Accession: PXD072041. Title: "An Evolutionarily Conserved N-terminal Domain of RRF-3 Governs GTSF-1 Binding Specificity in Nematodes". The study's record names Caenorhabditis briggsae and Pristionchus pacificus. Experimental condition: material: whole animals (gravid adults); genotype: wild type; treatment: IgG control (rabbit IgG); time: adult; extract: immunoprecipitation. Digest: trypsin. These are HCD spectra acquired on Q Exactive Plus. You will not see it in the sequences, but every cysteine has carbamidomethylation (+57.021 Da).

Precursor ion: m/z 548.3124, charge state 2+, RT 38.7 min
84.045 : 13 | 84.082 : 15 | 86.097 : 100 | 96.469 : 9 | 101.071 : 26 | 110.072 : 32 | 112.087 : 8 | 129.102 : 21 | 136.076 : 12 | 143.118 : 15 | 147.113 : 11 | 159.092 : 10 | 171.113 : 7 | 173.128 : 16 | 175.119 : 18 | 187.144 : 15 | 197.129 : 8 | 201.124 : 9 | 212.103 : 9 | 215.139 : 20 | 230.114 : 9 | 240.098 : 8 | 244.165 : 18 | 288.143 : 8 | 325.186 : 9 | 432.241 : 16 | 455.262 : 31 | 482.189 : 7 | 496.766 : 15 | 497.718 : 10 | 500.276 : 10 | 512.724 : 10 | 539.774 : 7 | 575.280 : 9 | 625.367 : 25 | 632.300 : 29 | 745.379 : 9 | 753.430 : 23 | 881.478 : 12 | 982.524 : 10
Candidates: {"ITQQGLPNPK": "very strong"}
PTMs: none
Chemical formula: C48H82N14O15
Error: +1.7 ppm
Explained intensity: 61%
Protein's organism: Pristionchus pacificus
Observed mass: 1094.610 Da
Residues whose order the peaks leave open: G5-L6, P7-N8
Ions assigned:
| m/z | ion |
|---|---|
| 86.097 | immonium L/I |
| 455.262 | y4 |
| 101.071 | immonium Q |
| 625.367 | y6 |
| 753.430 | y7 |
| 129.102 | y1-H2O |
| 215.139 | b2 |
| 244.165 | y2 |
| 187.144 | a2 |
| 143.118 | int. GL-CO |
| 84.082 | immonium K-NH3 |
| 84.045 | immonium Q-NH3 |
| 881.478 | y8 |
| 147.113 | y1 |
| 982.524 | y9 |
| 212.103 | int. PN |
| 325.186 | b3-H2O |
| 230.114 | int. TQ |
| 197.129 | b2-H2O |
| 171.113 | int. GL |